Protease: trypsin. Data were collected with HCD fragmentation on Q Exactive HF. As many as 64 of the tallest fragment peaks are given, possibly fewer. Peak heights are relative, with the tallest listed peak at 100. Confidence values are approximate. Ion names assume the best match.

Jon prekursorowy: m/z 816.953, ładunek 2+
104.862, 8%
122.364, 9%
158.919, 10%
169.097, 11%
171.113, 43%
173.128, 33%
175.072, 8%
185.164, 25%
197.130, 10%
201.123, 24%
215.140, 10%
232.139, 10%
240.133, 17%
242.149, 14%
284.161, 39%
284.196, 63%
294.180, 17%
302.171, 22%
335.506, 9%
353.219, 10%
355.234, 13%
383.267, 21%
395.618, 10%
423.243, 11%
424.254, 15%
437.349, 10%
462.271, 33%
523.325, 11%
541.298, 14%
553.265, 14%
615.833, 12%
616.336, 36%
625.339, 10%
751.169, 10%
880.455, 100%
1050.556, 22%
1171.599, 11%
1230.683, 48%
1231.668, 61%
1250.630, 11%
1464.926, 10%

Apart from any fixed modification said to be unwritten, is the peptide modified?
No, none to report.

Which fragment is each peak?
294.18 = y2 +FK | 462.27 = y4 +PA | 625.34 = y5 +Y | 880.46 = y8 +PGT | 1050.56 = y10 +GI | 1250.63 = y12 +AE | 171.11 = b2 +AV | 284.20 = b3 +I | 383.27 = b4 +V

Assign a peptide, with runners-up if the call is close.
AVIVAEGIPGTYPAFK
Match confidence: almost certain

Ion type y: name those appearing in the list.
y2, y4, y5, y8, y10 and y12.

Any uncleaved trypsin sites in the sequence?
Zero missed sites.

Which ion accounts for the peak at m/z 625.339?
m/z 625.339 = y5; the last 5 residues (YPAFK), charge 1+.